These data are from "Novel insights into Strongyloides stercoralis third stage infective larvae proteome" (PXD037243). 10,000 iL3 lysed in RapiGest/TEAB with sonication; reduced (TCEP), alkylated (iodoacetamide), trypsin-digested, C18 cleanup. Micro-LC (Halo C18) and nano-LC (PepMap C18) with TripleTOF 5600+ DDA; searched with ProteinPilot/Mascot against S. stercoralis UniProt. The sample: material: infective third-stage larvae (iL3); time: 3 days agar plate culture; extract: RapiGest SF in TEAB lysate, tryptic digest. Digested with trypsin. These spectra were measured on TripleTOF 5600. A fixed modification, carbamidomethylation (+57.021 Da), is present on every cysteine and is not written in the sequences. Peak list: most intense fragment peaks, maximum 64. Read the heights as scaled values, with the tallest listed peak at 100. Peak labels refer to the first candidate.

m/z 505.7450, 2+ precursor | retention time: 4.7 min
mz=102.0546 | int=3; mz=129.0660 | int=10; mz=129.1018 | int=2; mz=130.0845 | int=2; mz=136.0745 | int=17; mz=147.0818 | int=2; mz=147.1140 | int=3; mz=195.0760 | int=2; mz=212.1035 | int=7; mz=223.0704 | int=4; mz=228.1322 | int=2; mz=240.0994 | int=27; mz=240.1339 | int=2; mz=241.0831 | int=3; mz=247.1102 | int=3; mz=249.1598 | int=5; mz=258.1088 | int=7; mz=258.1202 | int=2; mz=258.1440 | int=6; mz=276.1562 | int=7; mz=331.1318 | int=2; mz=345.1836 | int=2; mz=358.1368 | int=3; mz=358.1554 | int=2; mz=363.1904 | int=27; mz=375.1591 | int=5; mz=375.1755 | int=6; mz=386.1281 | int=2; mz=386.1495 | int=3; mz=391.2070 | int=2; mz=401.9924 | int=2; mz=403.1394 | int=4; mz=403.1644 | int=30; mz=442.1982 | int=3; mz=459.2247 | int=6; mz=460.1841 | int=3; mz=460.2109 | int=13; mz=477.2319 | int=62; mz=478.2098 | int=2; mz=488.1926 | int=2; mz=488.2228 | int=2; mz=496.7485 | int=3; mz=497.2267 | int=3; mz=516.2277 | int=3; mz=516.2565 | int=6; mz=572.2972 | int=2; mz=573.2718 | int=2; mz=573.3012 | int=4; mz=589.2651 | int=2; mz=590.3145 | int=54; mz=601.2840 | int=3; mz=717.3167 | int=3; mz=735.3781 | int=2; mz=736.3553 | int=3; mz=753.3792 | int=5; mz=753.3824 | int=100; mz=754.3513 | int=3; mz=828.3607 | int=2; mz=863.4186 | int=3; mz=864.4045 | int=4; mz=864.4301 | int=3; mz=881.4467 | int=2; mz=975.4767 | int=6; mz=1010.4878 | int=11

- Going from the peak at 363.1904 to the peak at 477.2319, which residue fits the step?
  Measured gap 114.0415 versus residue mass 114.0429: a match to asparagine (N).

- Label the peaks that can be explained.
  147.1140 y_1; 276.1562 y_2; 363.1904 y_3; 477.2319 y_4; 590.3145 y_5; 753.3792 y_6; 881.4467 y_7; 258.1088 b_2; 129.1018 y_1-H2O; 130.0845 y_1-NH3; 258.1440 y_2-H2O; 345.1836 y_3-H2O; 459.2247 y_4-H2O; 460.2109 y_4-NH3; 572.2972 y_5-H2O; 735.3781 y_6-H2O; 736.3553 y_6-NH3; 863.4186 y_7-H2O; 864.4045 y_7-NH3; 240.0994 b_2-H2O; 241.0831 b_2-NH3; 403.1644 b_3-H2O; 717.3167 b_6-H2O; 102.0546 a_1; 497.2267 p-NH3++; 1010.4878 p; 136.0745 imm. Y

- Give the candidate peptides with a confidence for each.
  EQYLNSEK (prob. 99%)